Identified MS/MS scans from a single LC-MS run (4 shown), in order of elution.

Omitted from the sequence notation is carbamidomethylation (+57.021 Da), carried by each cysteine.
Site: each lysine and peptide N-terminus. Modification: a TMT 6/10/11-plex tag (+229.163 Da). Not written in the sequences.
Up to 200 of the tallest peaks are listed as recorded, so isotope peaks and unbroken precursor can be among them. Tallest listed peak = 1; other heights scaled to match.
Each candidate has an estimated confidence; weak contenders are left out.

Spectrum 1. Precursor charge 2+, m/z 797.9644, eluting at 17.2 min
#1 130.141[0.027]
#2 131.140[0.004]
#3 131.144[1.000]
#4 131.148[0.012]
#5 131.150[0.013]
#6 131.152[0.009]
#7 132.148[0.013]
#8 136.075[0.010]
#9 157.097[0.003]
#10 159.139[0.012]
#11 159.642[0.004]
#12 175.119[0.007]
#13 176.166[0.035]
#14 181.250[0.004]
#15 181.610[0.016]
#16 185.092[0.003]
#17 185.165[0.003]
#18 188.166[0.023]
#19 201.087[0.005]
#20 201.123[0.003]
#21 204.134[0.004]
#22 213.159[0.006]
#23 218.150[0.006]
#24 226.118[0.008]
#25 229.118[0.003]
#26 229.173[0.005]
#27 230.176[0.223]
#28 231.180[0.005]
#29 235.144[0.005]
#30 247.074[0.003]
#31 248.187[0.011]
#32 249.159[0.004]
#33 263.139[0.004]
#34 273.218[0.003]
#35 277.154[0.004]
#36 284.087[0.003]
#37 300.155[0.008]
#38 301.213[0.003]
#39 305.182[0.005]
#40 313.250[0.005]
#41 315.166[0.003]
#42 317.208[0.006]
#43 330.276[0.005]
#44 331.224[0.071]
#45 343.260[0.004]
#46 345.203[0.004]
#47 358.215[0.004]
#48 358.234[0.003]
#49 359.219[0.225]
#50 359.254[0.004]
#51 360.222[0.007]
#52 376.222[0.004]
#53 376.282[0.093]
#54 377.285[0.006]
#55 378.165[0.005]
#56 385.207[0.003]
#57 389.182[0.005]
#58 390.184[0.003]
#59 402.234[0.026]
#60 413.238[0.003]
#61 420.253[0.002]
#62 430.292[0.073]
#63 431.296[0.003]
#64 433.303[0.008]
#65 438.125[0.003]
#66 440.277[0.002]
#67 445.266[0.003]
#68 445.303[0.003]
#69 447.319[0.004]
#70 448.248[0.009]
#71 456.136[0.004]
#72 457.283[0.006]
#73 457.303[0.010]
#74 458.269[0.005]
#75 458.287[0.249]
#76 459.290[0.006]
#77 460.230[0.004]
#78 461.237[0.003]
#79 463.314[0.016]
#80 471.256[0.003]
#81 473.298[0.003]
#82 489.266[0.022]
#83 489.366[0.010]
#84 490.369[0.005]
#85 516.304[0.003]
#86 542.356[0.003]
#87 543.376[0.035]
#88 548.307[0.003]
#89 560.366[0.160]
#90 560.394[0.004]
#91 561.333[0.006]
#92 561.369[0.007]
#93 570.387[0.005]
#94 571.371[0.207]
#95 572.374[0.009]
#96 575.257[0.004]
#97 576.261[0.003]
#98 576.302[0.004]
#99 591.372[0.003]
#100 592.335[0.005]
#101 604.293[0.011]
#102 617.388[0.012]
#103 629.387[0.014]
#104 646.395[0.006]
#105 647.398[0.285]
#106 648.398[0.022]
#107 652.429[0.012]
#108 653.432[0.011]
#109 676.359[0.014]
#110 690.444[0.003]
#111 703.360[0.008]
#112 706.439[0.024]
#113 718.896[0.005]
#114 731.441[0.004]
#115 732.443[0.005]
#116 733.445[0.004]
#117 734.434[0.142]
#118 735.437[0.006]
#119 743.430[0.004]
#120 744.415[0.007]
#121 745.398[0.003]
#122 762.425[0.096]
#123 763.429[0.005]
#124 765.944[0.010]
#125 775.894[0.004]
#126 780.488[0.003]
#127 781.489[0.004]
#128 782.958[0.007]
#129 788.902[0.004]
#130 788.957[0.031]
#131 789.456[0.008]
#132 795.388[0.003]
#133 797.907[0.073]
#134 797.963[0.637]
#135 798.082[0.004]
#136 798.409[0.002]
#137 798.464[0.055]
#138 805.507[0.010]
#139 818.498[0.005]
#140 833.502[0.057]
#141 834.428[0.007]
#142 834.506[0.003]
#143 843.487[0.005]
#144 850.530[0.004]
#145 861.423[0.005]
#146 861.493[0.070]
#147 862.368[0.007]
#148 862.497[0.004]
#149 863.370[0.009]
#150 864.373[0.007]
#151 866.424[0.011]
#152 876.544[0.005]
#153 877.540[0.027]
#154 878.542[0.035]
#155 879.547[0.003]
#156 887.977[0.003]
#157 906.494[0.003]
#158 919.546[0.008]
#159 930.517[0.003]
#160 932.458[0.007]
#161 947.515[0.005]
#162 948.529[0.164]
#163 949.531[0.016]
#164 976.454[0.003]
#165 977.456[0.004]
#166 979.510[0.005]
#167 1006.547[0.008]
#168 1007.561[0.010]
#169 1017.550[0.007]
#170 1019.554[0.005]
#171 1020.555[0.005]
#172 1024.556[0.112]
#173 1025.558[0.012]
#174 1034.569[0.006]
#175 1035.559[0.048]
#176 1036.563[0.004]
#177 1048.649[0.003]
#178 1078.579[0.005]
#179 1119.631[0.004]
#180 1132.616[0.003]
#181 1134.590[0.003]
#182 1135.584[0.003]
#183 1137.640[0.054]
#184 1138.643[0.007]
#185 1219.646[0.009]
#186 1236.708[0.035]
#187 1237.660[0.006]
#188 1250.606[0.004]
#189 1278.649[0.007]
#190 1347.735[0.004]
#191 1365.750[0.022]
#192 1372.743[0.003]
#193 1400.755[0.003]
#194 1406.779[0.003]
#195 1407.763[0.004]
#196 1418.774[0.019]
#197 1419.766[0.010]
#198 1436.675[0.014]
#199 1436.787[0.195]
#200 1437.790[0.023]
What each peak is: 376.282 -> y1 +K | 463.314 -> y2 +S | 560.366 -> y3 +P | 647.398 -> y4 +S | 762.425 -> y5 +D | 861.493 -> y6 +V | 1024.556 -> y7 +Y | 1137.640 -> y8 +I | 1236.708 -> y9 +V | 359.219 -> b1 +E | 458.287 -> b2 +V | 571.371 -> b3 +I | 734.434 -> b4 +Y | 833.502 -> b5 +V | 948.529 -> b6 +D | 1035.559 -> b7 +S | 1132.616 -> b8 +P | 1219.646 -> b9 +S | 359.254 -> y1-17 | 445.303 -> y2-18 | 542.356 -> y3-18 | 629.387 -> y4-18 | 744.415 -> y5-18 | 745.398 -> y5-17 | 843.487 -> y6-18 | 1006.547 -> y7-18 | 1119.631 -> y8-18 | 440.277 -> b2-18 | 930.517 -> b6-18 | 1017.550 -> b7-18 | 331.224 -> a1 | 430.292 -> a2 | 543.376 -> a3 | 706.439 -> a4 | 805.507 -> a5 | 788.957 -> parent-18(2+) | 797.963 -> parent(2+) | 157.097 -> int(SP-28) | 185.092 -> int(SP) | 185.165 -> int(VI-28) | 213.159 -> int(VI) | 235.144 -> int(YV-28) | 249.159 -> int(IY-28) | 263.139 -> int(YV) | 277.154 -> int(IY) | 378.165 -> int(YVD) | 136.075 -> imm Y | 130.141 -> reporter | 131.140 -> reporter | 131.144 -> reporter | 131.148 -> reporter | 131.150 -> reporter | 131.152 -> reporter | 360.222 -> b1 13C | 377.285 -> y1 13C | 431.296 -> a2 13C | 459.290 -> b2 13C | 561.369 -> y3 13C | 572.374 -> b3 13C | 648.398 -> y4 13C | 735.437 -> b4 13C | 763.429 -> y5 13C | 789.456 -> parent-18(2+) 13C | 798.464 -> parent(2+) 13C | 834.506 -> b5 13C | 862.497 -> y6 13C | 949.531 -> b6 13C | 1025.558 -> y7 13C | 1036.563 -> b7 13C | 1138.643 -> y8 13C
Rank 1: EVIYVDSPSK
Confidence: 99%
Not ruled out: none
Formula: C67[13C]8H121N13[15N]2O22
Source protein: Elongation factor 4 (lepA, P60787)
Protein positions: 380-389
Residues whose order the peaks leave open: none

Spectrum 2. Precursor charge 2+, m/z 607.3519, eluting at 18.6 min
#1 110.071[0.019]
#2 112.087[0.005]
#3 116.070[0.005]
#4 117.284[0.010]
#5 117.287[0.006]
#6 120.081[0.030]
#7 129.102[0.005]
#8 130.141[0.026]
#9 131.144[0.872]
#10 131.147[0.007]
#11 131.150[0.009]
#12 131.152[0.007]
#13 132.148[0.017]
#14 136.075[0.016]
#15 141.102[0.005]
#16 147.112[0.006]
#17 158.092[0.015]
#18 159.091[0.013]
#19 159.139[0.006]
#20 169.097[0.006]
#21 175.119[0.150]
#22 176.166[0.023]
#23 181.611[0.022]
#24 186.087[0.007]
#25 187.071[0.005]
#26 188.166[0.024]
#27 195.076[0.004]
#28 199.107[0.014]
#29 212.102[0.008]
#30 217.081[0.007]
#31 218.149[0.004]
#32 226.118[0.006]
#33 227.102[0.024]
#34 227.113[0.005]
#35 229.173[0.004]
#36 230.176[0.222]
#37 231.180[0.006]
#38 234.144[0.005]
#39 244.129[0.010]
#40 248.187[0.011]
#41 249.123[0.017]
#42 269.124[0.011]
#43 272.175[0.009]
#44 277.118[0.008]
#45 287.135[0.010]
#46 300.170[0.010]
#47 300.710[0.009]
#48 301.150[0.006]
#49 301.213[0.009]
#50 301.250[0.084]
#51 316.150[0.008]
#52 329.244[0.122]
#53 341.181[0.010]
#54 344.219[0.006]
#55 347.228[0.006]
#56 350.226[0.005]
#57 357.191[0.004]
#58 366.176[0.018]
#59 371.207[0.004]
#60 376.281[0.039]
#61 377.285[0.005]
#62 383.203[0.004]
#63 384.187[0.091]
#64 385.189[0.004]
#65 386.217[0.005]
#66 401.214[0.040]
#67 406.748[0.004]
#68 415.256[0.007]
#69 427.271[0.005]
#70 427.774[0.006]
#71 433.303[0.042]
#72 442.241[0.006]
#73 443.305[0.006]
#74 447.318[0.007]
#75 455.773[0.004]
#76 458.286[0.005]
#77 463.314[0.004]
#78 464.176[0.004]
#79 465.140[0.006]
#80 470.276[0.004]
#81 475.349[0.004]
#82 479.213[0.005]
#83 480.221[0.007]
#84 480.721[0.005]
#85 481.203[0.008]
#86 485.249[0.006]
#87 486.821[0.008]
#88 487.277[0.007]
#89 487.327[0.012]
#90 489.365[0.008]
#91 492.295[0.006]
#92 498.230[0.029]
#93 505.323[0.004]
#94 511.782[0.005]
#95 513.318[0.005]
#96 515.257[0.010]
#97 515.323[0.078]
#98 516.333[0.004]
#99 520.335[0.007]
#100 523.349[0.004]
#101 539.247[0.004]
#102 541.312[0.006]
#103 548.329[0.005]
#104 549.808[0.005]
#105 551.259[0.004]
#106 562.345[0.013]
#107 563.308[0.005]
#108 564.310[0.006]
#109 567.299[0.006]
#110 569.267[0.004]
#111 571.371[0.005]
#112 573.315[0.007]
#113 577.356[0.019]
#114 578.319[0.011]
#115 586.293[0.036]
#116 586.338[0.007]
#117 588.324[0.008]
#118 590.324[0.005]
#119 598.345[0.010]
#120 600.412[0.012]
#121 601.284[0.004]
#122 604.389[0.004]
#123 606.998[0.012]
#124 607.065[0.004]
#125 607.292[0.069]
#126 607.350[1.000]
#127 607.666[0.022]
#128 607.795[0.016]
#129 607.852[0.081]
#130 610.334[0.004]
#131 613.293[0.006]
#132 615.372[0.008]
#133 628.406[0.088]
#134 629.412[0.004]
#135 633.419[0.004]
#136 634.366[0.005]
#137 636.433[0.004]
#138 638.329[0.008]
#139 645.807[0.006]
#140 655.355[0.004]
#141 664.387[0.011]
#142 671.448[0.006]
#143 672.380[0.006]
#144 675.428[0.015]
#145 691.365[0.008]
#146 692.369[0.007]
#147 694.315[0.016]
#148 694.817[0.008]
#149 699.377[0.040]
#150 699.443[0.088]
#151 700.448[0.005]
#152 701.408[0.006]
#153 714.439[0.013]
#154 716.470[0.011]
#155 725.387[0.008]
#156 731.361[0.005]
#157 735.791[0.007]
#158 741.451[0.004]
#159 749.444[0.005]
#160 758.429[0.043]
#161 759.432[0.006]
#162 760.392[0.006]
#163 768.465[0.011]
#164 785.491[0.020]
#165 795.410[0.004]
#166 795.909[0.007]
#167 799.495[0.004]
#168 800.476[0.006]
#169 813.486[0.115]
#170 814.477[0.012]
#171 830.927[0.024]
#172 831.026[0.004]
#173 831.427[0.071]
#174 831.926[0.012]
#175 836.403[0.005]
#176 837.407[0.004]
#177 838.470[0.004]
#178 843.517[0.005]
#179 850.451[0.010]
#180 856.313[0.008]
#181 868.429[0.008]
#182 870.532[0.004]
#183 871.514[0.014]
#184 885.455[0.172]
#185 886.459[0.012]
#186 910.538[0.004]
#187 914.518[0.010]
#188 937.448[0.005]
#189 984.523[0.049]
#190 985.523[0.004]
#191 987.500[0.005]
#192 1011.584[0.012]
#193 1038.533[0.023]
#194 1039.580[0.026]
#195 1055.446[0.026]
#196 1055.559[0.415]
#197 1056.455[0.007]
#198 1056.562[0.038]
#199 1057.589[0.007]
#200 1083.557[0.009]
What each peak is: 175.119 -> y1 +R | 401.214 -> y3 +PE | 515.257 -> y4 +N | 586.293 -> y5 +A | 699.377 -> y6 +L | 885.455 -> y7 +W | 329.244 -> b1 +V | 515.323 -> b2 +W | 628.406 -> b3 +L | 699.443 -> b4 +A | 813.486 -> b5 +N | 910.538 -> b6 +P | 1039.580 -> b7 +E | 158.092 -> y1-17 | 287.135 -> y2-17 | 383.203 -> y3-18 | 384.187 -> y3-17 | 498.230 -> y4-17 | 249.123 -> y4-18(2+) | 569.267 -> y5-17 | 341.181 -> y6-18(2+) | 868.429 -> y7-17 | 301.250 -> a1 | 487.327 -> a2 | 600.412 -> a3 | 671.448 -> a4 | 785.491 -> a5 | 1011.584 -> a7 | 598.345 -> parent-18(2+) | 607.350 -> parent(2+) | 186.087 -> int(AN) | 199.107 -> int(PE-28) | 212.102 -> int(NP) | 227.102 -> int(PE) | 272.175 -> int(WL-28) | 300.170 -> int(WL) | 371.207 -> int(WLA) | 485.249 -> int(WLAN) | 112.087 -> imm R-17 | 159.091 -> imm W | 130.141 -> reporter | 131.144 -> reporter | 131.147 -> reporter | 131.150 -> reporter | 131.152 -> reporter | 385.189 -> y3-17 13C | 607.852 -> parent(2+) 13C | 629.412 -> b3 13C | 700.448 -> b4 13C | 886.459 -> y7 13C
Rank 1: VWLANPER
Confidence: 99%
Not ruled out: none
Formula: C53[13C]4H89N14[15N]O14
Source protein: L-glyceraldehyde 3-phosphate reductase (gpr, Q8X529)
Protein positions: 2-9
Residues whose order the peaks leave open: none

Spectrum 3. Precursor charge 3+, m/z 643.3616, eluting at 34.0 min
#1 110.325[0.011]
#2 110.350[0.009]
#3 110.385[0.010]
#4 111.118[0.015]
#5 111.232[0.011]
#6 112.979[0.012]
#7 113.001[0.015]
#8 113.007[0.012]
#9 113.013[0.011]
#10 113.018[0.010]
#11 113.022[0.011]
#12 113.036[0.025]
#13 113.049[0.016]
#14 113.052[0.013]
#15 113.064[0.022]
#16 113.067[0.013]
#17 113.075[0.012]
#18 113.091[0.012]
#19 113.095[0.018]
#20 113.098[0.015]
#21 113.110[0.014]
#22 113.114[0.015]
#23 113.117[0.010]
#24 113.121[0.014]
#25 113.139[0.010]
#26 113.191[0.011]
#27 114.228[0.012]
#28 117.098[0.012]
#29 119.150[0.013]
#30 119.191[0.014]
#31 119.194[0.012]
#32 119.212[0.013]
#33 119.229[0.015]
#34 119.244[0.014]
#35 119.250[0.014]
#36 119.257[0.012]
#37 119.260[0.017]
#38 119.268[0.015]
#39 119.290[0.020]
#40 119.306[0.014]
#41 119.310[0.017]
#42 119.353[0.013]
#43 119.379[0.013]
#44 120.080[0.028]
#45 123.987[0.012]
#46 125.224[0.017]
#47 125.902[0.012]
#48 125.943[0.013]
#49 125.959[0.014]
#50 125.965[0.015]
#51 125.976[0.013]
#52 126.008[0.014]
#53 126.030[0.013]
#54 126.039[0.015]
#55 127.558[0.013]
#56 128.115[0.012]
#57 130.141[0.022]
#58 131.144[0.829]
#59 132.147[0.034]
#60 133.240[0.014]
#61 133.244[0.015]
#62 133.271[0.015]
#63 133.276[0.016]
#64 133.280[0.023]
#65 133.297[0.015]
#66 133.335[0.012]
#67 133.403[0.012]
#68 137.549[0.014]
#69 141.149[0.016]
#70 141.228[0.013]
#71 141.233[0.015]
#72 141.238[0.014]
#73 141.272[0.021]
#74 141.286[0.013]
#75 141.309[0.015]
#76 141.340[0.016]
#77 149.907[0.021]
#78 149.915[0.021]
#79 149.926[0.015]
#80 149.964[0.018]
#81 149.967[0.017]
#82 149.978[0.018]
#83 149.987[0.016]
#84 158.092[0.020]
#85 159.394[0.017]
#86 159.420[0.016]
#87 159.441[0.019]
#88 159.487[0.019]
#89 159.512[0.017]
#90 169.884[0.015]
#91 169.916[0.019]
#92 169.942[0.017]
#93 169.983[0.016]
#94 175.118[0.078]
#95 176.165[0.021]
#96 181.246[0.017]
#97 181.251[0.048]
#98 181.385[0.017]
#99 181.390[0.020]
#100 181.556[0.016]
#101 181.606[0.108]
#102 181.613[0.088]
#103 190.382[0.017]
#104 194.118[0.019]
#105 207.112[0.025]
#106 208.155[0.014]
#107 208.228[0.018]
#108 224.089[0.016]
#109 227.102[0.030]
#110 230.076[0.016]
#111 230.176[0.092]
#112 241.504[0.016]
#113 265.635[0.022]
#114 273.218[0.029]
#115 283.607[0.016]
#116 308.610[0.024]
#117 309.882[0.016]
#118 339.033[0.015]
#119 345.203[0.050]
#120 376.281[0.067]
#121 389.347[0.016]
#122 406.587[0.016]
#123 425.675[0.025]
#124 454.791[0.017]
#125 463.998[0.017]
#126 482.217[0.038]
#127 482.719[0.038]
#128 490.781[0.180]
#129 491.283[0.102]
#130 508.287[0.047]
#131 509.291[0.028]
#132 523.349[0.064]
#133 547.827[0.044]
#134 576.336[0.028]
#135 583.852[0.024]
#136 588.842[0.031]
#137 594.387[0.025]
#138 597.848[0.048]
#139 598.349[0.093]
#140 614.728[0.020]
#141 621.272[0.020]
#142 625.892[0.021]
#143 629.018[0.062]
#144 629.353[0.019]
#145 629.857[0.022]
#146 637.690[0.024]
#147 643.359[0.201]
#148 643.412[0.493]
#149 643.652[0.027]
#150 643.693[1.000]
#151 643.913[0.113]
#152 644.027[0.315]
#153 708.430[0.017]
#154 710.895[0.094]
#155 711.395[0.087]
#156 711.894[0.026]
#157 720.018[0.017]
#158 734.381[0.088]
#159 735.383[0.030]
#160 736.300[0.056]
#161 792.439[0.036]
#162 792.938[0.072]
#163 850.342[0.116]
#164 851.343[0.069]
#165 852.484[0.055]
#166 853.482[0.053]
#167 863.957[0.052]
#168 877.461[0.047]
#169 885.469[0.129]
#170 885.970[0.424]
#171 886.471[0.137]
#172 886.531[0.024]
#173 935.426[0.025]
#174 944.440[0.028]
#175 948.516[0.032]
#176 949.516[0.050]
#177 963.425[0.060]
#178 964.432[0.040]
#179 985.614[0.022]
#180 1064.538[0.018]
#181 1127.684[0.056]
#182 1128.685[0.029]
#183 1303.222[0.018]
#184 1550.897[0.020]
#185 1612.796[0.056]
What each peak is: 175.118 -> y1 +R | 508.287 -> y4 +VSF | 734.381 -> y6 +PE | 948.516 -> y8 +LT | 792.439 -> y11(2+) +YKD | 345.203 -> b1 +D | 490.781 -> b4(2+) +YKD | 597.848 -> b6(2+) +LT | 710.895 -> b8(2+) +PE | 877.461 -> b11(2+) +VSF | 158.092 -> y1-17 | 588.842 -> b6-18(2+) | 637.690 -> parent-17(3+) | 643.359 -> parent(3+) | 120.080 -> imm F | 130.141 -> reporter | 131.144 -> reporter | 132.147 -> reporter 13C | 491.283 -> b4(2+) 13C | 509.291 -> y4 13C | 711.395 -> b8(2+) 13C | 711.894 -> b8(2+) 13C2 | 735.383 -> y6 13C
Rank 1: DYKDLTPEVSFR
Confidence: 90%
Not ruled out: none
Formula: C82[13C]8H140N18[15N]2O26
Source protein: Anaerobic dimethyl sulfoxide reductase chain B (dmsB, P18776)
Protein positions: 26-37
Residues whose order the peaks leave open: Y2-D4, L5-T6, P7-E8, V9-F11

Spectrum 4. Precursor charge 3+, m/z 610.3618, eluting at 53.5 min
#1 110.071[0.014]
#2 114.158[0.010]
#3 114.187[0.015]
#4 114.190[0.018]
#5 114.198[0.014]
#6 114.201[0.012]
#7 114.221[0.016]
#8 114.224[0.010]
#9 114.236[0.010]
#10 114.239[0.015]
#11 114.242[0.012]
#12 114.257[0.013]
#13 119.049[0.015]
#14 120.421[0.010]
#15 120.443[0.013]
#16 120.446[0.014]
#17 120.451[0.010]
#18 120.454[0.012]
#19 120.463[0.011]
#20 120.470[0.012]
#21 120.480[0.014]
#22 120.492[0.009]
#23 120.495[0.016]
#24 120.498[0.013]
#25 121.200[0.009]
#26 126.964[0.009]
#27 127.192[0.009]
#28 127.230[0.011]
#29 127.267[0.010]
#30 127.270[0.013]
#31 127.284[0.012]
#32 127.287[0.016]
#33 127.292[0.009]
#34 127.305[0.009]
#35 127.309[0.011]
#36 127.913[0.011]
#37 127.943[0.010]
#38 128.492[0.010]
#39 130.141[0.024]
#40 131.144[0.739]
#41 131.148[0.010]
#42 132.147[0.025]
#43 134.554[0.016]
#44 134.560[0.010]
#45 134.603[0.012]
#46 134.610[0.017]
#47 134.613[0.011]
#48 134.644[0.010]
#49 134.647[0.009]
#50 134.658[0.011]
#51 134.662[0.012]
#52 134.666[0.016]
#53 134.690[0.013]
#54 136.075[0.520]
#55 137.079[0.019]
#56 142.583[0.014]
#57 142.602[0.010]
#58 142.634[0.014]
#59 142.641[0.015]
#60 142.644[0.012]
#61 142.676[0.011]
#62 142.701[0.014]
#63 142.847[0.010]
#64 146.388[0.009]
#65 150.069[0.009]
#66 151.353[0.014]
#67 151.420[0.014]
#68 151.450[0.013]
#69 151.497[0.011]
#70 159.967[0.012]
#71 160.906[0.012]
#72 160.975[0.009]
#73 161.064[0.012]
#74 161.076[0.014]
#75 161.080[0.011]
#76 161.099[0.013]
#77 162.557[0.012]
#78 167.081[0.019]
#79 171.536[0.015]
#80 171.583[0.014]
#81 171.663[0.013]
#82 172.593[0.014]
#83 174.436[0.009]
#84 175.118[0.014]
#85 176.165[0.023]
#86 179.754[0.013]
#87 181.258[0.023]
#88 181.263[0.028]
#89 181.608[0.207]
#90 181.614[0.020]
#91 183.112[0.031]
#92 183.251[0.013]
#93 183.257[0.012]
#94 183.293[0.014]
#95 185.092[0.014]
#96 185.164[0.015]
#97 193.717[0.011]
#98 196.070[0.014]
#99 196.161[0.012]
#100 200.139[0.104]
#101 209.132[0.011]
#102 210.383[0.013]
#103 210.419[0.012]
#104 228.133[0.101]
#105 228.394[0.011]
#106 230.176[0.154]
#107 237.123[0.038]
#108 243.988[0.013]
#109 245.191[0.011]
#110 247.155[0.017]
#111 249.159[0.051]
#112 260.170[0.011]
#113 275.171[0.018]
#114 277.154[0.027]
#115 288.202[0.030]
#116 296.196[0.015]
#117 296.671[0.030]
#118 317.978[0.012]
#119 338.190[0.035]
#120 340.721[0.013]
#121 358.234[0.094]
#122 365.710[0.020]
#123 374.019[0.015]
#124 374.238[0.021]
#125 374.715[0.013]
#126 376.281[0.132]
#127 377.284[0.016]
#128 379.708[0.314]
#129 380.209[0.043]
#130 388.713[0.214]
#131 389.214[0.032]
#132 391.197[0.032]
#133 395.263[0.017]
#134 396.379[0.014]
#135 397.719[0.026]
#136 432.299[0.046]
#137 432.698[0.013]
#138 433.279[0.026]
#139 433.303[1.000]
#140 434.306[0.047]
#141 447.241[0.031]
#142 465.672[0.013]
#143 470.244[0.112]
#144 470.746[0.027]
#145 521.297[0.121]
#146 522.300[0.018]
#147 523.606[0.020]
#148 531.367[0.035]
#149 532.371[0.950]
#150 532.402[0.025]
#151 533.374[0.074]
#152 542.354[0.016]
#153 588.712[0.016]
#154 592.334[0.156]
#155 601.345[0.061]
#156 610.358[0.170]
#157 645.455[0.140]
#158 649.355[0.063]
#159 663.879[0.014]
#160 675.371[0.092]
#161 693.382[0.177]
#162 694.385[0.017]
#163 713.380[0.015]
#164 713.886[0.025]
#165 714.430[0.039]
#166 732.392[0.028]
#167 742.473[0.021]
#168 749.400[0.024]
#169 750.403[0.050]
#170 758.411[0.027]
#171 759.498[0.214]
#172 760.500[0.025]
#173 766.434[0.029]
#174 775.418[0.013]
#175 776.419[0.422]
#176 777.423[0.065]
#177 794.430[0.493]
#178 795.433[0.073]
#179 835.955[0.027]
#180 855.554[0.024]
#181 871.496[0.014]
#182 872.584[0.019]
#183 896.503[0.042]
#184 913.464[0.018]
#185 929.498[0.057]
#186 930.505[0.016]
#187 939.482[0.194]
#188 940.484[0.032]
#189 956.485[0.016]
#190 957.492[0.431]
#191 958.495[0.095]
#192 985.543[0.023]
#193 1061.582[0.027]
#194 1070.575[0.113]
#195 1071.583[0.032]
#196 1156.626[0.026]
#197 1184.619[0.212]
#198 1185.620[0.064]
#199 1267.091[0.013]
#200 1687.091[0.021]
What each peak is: 376.281 -> y1 +K | 433.303 -> y2 +G | 532.371 -> y3 +V | 645.455 -> y4 +I | 759.498 -> y5 +N | 872.584 -> y6 +I | 358.234 -> b1 +Q | 521.297 -> b2 +Y | 592.334 -> b3 +A | 693.382 -> b4 +T | 794.430 -> b5 +T | 957.492 -> b6 +Y | 1070.575 -> b7 +I | 1184.619 -> b8 +N | 742.473 -> y5-17 | 855.554 -> y6-17 | 675.371 -> b4-18 | 776.419 -> b5-18 | 939.482 -> b6-18 | 766.434 -> a5 | 929.498 -> a6 | 1156.626 -> a8 | 610.358 -> parent(3+) | 136.075 -> imm Y | 130.141 -> reporter | 131.144 -> reporter | 131.148 -> reporter | 132.147 -> reporter 13C | 137.079 -> imm Y 13C | 377.284 -> y1 13C | 434.306 -> y2 13C | 522.300 -> b2 13C | 533.374 -> y3 13C | 694.385 -> b4 13C | 760.500 -> y5 13C | 777.423 -> b5-18 13C | 795.433 -> b5 13C | 930.505 -> a6 13C | 940.484 -> b6-18 13C | 958.495 -> b6 13C | 1071.583 -> b7 13C | 1185.620 -> b8 13C
Rank 1: QYATTYINIVGK
Confidence: 99%
Not ruled out: none
Formula: C79[13C]8H139N17[15N]2O23
Source protein: Nus factor SuhB (suhB, P0ADG6)
Protein positions: 163-174
Residues whose order the peaks leave open: none

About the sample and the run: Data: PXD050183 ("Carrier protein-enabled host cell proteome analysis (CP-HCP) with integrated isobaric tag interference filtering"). The sample under study is from Escherichia coli. Sample conditions: strain: DH5-alpha; material: cell lysate digest; medium: LB broth. The protease used was trypsin. For these measurements the instrument was Orbitrap Fusion and fragmentation was done by HCD.